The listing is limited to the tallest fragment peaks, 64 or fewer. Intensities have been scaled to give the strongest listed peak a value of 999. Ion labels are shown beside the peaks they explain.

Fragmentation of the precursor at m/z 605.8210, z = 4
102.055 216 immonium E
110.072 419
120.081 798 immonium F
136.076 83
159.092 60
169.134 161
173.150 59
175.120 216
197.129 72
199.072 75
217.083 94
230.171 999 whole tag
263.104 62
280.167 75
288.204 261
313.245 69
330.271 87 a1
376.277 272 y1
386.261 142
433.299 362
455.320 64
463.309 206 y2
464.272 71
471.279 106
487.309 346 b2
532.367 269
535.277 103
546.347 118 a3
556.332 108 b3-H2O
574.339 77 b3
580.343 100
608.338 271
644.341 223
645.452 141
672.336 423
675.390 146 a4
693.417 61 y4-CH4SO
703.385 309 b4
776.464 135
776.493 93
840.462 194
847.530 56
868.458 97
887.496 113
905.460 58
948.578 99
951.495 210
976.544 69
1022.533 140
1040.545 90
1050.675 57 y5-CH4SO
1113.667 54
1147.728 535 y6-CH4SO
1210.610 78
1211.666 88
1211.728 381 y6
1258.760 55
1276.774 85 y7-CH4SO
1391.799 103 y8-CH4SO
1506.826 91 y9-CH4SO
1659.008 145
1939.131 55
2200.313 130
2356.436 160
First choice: K(+229.16)ESEFDDEPK(+229.16)FM(+15.99)SK(+229.16) (prob. 0.45); or (+229.16)-KESEFDDEPK(+229.16)FM(+15.99)SK(+229.16) (prob. 0.35)
Positional isomers that this scan does not fully resolve.
Measured neutral mass: 2419.255 Da

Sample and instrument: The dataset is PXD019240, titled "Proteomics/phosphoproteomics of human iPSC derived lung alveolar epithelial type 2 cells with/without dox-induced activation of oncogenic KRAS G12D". The analysed material came from Homo sapiens. Recorded for this sample: strain: iPSC line with NKX2-1 GFP and SFTPC tdTomato reporters; material: iPSC-derived alveolar epithelial type 2 cells; genotype: doxycycline-inducible KRAS G12D in AAVS1; extract: whole proteome; tmt mix: doxycycline vs vehicle. Proteins were subjected to digestion with trypsin. MS instrument: Q Exactive HF-X. Peaks come from MaxQuant's processed lists, in which most multiply charged fragments are given as 1+.